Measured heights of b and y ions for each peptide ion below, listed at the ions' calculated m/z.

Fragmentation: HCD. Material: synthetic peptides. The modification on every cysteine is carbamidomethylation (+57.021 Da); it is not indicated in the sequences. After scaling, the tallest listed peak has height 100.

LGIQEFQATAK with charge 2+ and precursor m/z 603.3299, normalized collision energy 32
147.113[12] y1
171.113[25] b2
218.150[16] y2
284.197[13] b3
319.198[23] y3
333.184[5] y6 2+
390.235[31] y4
412.255[9] b4
461.735[11] y8 2+
518.293[27] y5
541.298[4] b5
546.788[1] y10 2+
665.362[63] y6
794.404[100] y7
816.425[1] b7
922.463[97] y8
1035.547[9] y9
1092.568[40] y10

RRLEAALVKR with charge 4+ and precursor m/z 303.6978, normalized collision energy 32
157.108[10] b2 2+
175.119[100] y1
201.645[3] y3 2+
213.650[3] b3 2+
258.187[2] y4 2+
278.172[99] b4 2+
303.214[99] y2
313.690[59] b5 2+
349.209[68] b6 2+
402.282[38] y3
405.751[8] b7 2+
426.294[1] b3
515.366[5] y4
555.336[3] b4
626.373[13] b5
697.410[15] b6

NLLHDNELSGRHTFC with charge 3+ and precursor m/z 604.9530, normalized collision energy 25
179.048[52] y1
228.134[32] b2
326.117[17] y2
341.218[19] b3
389.177[1] y6 2+
418.698[5] b7 2+
427.165[4] y3
432.693[6] y7 2+
478.277[6] b4
489.235[12] y8 2+
610.777[5] y10 2+
625.318[3] b11 2+
668.291[26] y11 2+
693.847[13] b12 2+
707.347[1] b6
736.820[100] y12 2+
744.371[23] b13 2+
777.346[9] y6
793.362[91] y13 2+
817.905[40] b14 2+
836.390[25] b7
849.904[1] y14 2+
864.378[27] y7
977.462[3] y8
1335.575[2] y11

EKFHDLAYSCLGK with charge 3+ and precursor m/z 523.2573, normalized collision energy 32
147.113[61] y1
159.113[8] y3 2+
204.134[36] y2
258.145[7] b2
282.644[6] y5 2+
317.218[21] y3
329.153[12] b5 2+
364.176[16] y6 2+
385.695[12] b6 2+
405.213[5] b3
421.214[8] b7 2+
477.249[29] y4
542.272[8] b4
564.281[99] y5
582.279[15] y10 2+
655.814[24] y11 2+
657.299[18] b5
719.861[9] y12 2+
727.344[100] y6
798.381[52] y7
841.420[14] b7
1026.492[11] y9

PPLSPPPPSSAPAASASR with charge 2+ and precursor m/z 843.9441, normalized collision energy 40
175.119[63] y1
195.113[43] b2
308.197[22] b3
395.229[50] b4
491.257[6] y5
492.282[8] b5
501.254[24] y11 2+
549.781[100] y12 2+
598.307[38] y13 2+
646.833[28] y14 2+
659.347[41] y7
730.384[12] y8
817.416[13] y9
904.448[18] y10
1001.501[43] y11
1098.554[62] y12
1195.607[66] y13
1196.631[21] b13
1292.659[45] y14
1379.691[14] y15
1492.775[8] y16

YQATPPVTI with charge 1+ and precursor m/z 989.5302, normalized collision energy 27
233.150[1] y2
292.129[3] b2
363.166[2] b3
429.271[3] y4
464.214[2] b4
526.324[100] y5
561.267[1] b5
627.371[6] y6
698.408[1] y7
757.388[5] b7
858.436[3] b8

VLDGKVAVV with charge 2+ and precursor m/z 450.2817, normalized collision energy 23
118.086[15] y1
213.160[43] b2
217.155[4] y2
288.192[1] y3
328.187[4] b3
342.208[2] b7 2+
344.205[1] y7 2+
385.208[1] b4
387.260[1] y4
391.742[5] b8 2+
400.747[6] y8 2+
513.303[2] b5
515.355[1] y5
572.377[11] y6
612.372[2] b6
683.409[22] b7
687.404[100] y7
782.477[21] b8
800.488[20] y8